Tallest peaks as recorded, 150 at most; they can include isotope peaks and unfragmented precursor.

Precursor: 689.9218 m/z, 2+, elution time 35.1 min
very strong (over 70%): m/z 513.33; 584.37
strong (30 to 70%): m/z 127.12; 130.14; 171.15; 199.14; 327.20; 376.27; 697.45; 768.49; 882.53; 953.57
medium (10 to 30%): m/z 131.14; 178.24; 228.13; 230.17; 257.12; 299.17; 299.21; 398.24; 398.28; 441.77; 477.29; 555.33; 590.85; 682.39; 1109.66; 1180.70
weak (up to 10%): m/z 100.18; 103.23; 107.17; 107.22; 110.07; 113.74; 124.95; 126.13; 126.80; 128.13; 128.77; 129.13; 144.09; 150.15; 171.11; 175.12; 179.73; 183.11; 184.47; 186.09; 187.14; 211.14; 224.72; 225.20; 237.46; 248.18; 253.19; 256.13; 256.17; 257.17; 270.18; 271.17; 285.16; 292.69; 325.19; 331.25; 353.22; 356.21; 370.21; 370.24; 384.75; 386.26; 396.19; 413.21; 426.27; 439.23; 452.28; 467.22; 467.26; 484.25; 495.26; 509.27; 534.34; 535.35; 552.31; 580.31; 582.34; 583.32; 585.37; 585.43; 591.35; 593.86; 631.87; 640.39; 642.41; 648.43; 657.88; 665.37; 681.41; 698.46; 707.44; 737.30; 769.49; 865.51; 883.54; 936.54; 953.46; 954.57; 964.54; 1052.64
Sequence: VVAGVANALAHK[TMT6plex] (0.99)
Molecular formula: C59[13C]4H108N17[15N]O16 | Calculated monoisotopic mass: 1377.8295 Da | Error: -0.3 ppm | Explained intensity: 81% | Cleavages seen: 11 of 11 | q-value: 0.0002 | Observed mass: 1377.829 Da | Order not shown by the fragments: none
Annotated peaks: 513.33: y2, 584.37: y3, 953.57: y7, 376.27: y1, 697.45: y4, 882.53: y6, 327.20: b4, 130.14: reporter ion, 171.15: a2, 127.12: reporter ion, 199.14: b2, 768.49: y5, 590.85: y10 2+, 228.13: int VAG, 230.17: cleaved tag, 1180.70: y10, 1109.66: y9, 441.77: y6 2+, 299.17: int NAL, 299.21: a4, 477.29: y7 2+, 682.39: b8, 555.33: y9 2+, 398.28: a5, 257.12: int ANA, 131.14: reporter ion, 640.39: y11 2+, 129.13: reporter ion, 128.13: reporter ion, 126.13: reporter ion, 270.18: b3, 426.27: b5, 936.54: y7-NH3, 1052.64: y8, 582.34: y10-NH3 2+, 631.87: y11-NH3 2+, 954.57: y7 isotope, 883.54: y6 isotope, 186.09: int AN, 256.17: int ALA, 665.37: b8-NH3, 370.21: int ANAL, 698.46: y4 isotope, 865.51: y6-NH3, 110.07: imm. H, 171.11: int VA, 591.35: y10 2+ isotope, 681.41: precursor-NH3 2+, 769.49: y5 isotope, 585.37: y3 isotope, 285.16: int VAN

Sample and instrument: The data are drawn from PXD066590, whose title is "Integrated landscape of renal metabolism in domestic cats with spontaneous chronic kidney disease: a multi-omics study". The sample analysed here came from Felis catus. Conditions of this sample: material: kidney cortex. Protease for the digest: trypsin. Data were collected on Orbitrap Fusion Lumos.